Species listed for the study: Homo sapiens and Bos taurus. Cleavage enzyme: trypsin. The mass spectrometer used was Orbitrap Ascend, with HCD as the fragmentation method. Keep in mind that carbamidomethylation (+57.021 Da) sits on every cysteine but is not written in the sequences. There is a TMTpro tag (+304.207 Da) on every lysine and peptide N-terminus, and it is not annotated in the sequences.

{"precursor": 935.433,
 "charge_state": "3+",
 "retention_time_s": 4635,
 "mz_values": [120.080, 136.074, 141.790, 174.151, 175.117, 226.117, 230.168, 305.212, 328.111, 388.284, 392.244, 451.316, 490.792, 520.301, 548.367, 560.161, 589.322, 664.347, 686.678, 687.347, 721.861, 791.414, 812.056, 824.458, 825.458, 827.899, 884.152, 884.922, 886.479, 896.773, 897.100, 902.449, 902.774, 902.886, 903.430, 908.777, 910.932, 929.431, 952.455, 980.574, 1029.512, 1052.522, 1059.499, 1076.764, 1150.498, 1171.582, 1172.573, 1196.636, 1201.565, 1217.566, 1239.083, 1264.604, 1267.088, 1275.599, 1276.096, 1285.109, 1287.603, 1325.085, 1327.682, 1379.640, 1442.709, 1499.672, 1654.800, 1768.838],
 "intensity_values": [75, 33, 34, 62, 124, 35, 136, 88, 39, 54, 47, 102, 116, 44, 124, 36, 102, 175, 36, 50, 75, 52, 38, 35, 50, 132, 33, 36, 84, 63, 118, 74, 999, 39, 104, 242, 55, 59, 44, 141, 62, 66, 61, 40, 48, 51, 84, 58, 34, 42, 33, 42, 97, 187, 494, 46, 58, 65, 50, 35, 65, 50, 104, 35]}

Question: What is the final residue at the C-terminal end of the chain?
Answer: Arginine (R)

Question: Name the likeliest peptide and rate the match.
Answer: SQS[Phospho]TTFNPDDMSEPEFKR 0.90

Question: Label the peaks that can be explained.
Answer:
175.117,y1 +R
980.574,y5
490.792,y5++
1196.636,y7 +SE
1327.682,y8 +M
664.347,y8++
1442.709,y9 +D
721.861,y9++
1654.800,y11 +PD
827.899,y11++
1768.838,y12 +N
884.922,y12++
1059.499,y15++ +TTF
392.244,b1 +S
520.301,b2 +Q
1150.498,b7
589.322,b3-H3PO4
791.414,b5-H3PO4
1052.522,b7-H3PO4
1264.604,b9-H3PO4
1379.640,b10-H3PO4
902.774,prec-H3PO4+++
929.431,prec-H2O+++
328.111,int. PDD
120.080,immonium F
305.212,intact tag